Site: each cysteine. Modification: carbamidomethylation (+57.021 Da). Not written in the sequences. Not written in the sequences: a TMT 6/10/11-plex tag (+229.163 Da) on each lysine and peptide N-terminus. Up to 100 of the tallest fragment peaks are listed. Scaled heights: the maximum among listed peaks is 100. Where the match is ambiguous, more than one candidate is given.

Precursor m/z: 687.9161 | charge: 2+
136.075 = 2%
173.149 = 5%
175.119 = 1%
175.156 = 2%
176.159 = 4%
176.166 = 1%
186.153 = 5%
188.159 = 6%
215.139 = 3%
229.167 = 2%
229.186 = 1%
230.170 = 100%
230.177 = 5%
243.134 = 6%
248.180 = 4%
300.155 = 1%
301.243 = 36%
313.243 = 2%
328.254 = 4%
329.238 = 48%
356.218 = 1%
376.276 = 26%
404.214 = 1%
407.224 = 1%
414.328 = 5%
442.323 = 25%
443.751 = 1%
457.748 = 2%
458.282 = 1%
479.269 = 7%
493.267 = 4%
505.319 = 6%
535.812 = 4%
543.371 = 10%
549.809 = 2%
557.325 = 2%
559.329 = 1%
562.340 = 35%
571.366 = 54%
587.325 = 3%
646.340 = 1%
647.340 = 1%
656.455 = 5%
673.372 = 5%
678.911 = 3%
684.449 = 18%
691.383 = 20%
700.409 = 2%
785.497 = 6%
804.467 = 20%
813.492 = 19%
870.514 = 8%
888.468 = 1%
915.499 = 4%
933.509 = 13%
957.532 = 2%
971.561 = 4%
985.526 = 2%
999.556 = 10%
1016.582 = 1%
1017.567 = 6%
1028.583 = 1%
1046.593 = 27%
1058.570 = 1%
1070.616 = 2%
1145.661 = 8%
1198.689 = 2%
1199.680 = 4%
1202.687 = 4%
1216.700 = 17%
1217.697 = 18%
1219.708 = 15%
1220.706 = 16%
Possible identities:
#1 VLELEGEK	99%
Precursor mass error: +0.3 ppm
Intensity explained: 75%
Bond coverage: 7 of 7
From protein: COP9 signalosome complex subunit 2 (Cops2, P61203)
Neutral mass: 1373.818 Da
Order not fixed by the main ion series: none
Fragment annotation: y1 (376.276) | y2 (505.319) | y3 (562.340) | y4 (691.383) | y5 (804.467) | y6 (933.509) | y7 (1046.593) | b1 (329.238) | b2 (442.323) | b3 (571.366) | b4 (684.449) | b5 (813.492) | b6 (870.514) | b7 (999.556) | y4-H2O (673.372) | y6-H2O (915.499) | y7-H2O (1028.583) | a1 (301.243) | a2 (414.328) | a3 (543.371) | a4 (656.455) | a5 (785.497) | a7 (971.561) | p-H2O^2+ (678.911) | internal LE-CO (215.139) | internal LE (243.134) | internal LEG (300.155) | internal LEL (356.218) | whole tag (230.170)

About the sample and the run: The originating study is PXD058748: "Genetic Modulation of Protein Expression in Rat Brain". The origin of the sample is Rattus norvegicus. Recorded for this sample: material: whole brain. Digestion protease: trypsin. Instrument = Orbitrap Fusion; fragmentation = HCD.